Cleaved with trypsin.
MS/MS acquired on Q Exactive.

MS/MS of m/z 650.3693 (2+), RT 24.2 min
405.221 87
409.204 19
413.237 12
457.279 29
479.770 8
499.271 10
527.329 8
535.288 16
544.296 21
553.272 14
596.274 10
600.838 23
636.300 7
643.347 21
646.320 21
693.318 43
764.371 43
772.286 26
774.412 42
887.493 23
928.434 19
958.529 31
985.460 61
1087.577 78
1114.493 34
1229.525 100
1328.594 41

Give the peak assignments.
646.320 → y5+
774.412 → y6+
887.493 → y7+
958.529 → y8+
479.770 → y8++
1087.577 → y9+
544.296 → y9++
600.838 → y10++
413.237 → b4+
535.288 → y9-H2O++

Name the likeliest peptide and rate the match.
1. VIEAIKNELDR | near certain